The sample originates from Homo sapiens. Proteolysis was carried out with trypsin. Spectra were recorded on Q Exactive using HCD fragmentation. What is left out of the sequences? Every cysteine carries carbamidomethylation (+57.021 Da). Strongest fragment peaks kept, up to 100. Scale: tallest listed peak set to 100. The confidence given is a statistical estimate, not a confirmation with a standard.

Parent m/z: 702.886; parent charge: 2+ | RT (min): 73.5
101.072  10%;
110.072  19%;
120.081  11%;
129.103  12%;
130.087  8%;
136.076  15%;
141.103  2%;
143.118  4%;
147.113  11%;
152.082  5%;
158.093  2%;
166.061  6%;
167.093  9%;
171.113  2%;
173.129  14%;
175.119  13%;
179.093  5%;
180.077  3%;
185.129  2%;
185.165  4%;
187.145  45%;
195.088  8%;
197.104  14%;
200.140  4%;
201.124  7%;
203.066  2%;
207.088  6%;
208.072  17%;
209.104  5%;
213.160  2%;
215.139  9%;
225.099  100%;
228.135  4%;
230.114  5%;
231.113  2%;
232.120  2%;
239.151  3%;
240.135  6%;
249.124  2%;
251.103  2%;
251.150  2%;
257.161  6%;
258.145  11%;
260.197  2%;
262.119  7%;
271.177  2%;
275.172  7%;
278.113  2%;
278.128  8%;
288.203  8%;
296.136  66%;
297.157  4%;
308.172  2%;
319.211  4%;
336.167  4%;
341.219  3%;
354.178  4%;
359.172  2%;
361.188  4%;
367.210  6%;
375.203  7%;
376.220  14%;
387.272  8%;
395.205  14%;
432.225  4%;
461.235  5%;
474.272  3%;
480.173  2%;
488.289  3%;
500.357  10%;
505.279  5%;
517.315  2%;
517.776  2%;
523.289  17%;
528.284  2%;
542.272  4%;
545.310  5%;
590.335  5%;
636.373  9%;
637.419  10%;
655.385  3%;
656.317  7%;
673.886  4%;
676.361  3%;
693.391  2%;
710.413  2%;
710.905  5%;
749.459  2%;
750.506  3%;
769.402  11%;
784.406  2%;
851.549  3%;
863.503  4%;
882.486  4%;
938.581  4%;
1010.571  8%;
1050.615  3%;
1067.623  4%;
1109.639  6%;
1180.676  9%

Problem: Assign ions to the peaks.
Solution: y1 +K 147.113, y2 +Q 275.172, y3 +T 376.220, y4 +F 523.289, y5 +I 636.373, y6 +I 749.459, y7 +N 863.503, y8 +F 1010.571, y9 +V 1109.639, y10 +A 1180.676, b2 +SH 225.099, b3 +A 296.136, b4 +V 395.205, b5 +F 542.272, b6 +N 656.317, b7 +I 769.402, b8 +I 882.486, y1-H2O 129.103, y1-NH3 130.087, y2-H2O 257.161, y2-NH3 258.145, y4-H2O 505.279, b2-H2O 207.088, b3-H2O 278.128, a2 197.104, a4 367.210, AV-CO internal 143.118, AV internal 171.113, NI-CO internal 200.140, HA internal 209.104, NI internal 228.135, TQ internal 230.114, FT-H2O internal 231.113, FT internal 249.124, FN internal 262.119, HAV internal 308.172, NII internal 341.219, VFN internal 361.188, FNI internal 375.203, AVFN internal 432.225, VFNI internal 474.272, FNII internal 488.289, immonium Q 101.072, immonium H 110.072, immonium F 120.081

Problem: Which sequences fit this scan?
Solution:
1. SHAVFNIIFTQK | near certain

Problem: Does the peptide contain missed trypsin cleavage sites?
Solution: None were missed.